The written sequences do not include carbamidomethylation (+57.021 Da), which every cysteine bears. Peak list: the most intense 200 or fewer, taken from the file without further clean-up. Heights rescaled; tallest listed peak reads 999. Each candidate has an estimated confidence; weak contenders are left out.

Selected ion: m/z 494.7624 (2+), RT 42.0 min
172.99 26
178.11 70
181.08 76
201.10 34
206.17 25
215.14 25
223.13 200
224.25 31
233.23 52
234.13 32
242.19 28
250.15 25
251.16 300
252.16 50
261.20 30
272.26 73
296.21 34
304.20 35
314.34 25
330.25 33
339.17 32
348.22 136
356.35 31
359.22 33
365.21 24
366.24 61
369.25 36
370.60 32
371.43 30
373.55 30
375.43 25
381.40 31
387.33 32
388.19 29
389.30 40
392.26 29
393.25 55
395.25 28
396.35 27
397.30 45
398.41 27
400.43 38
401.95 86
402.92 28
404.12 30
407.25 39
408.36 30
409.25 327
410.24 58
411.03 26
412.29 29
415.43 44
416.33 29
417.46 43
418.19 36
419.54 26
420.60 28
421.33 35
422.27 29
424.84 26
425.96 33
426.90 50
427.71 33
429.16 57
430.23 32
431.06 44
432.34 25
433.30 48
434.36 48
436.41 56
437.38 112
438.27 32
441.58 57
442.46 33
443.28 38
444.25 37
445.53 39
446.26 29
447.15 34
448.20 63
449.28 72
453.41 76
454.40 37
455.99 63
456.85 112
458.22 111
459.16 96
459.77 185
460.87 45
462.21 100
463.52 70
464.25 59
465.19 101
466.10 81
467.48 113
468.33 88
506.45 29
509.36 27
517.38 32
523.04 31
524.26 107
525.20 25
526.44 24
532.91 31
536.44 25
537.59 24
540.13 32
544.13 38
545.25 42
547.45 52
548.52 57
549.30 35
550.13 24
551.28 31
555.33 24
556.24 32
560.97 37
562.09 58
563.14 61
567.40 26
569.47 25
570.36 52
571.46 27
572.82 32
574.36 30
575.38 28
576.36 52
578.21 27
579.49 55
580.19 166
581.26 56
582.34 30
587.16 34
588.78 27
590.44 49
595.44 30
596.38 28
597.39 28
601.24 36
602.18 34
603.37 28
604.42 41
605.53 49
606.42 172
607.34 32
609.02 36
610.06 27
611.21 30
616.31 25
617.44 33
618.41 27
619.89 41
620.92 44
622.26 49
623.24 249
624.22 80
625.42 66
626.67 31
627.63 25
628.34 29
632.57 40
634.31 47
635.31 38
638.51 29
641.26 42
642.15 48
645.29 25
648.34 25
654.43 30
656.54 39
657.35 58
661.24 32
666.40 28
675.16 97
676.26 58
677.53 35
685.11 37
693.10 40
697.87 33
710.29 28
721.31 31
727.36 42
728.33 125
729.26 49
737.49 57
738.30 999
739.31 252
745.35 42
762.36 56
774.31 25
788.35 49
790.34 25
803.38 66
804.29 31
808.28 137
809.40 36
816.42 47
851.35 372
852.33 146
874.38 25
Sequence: HLDVDLDR[Label:13C(6)] - 0.99
Theoretical neutral mass: 987.5081 Da
Share of listed intensity explained: 33%
Backbone bonds with an ion: 6 of 7
Taxon: Homo sapiens
Observed mass: 987.510 Da
Peak annotations:
181.08  y1
223.13  a2
251.16  b2
348.22  b3-18
409.25  y3
410.24  y3 M+1
465.19  b4
524.26  y4
525.20  y4 M+1
580.19  b5
581.26  b5 M+1
623.24  y5
624.22  y5 M+1
738.30  y6
739.31  y6 M+1
808.28  b7
809.40  b7 M+1
851.35  y7
852.33  y7 M+1

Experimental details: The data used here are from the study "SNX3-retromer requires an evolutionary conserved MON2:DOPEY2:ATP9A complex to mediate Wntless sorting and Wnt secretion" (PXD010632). The biological source of the sample is Homo sapiens. Experimental condition: strain: RPE-1; material: cell lysate; extract: GFP nanotrap immunoprecipitation; silac channels: GFP (light), GFP-SNX3 (medium), GFP-SNX12 (heavy). Digestion was done with trypsin. Fragmentation by CID; spectra measured on LTQ Orbitrap Velos. Low-resolution MS/MS; allow 0.5 m/z on fragment masses.